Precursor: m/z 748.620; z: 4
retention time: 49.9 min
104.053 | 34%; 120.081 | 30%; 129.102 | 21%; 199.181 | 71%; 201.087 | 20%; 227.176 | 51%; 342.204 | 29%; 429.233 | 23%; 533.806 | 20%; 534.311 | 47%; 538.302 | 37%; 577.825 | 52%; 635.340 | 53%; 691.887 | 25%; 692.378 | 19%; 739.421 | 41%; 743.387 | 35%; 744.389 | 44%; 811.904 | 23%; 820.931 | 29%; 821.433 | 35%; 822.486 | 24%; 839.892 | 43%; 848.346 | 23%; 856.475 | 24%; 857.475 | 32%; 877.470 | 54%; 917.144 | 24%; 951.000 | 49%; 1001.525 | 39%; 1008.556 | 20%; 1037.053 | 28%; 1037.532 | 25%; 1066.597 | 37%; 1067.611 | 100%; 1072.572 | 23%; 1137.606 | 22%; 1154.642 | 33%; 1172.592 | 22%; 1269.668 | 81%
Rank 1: MSGSDGIAEAATFIENNFKAN(deam)GVKPFFK
Posterior probability: 85%
Formula: C135H203N33O42S; Calculated monoisotopic mass: 2990.4484 Da; Intensity explained: 34%; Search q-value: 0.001; Protein's organism: Cellulophaga lytica; Measured neutral mass: 2990.451 Da; Order not fixed by the main ion series: M1-I7, A8-E9, E15-K19, A20-N21, G22-K24, P25-K28
Peak annotations:
538.302	y4
822.486	y7
1008.556	y9
820.931	y14^2
877.470	y15^2
951.000	y16^2
1001.525	y17^2
1037.053	y18^2
1072.572	y19^2
1172.592	y21^2
848.346	b9
129.102	y1-18
811.904	y14-18^2
104.053	immonium M
120.081	immonium F
821.433	y14^2 isotope

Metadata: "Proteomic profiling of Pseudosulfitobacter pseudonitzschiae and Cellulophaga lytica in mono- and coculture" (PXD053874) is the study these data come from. Species listed for the study: Cellulophaga lytica and Pseudosulfitobacter pseudonitzschiae. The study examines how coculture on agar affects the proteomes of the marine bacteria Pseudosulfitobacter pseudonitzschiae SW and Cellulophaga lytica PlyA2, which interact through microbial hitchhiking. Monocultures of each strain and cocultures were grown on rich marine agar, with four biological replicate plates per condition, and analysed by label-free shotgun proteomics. Recorded for this sample: material: cells from agar colonies; medium: RMAR agar (1.2% agar). Enzyme used for proteolysis: trypsin. The peptide ions were fragmented by HCD; the mass spectrometer was Orbitrap Exploris 480.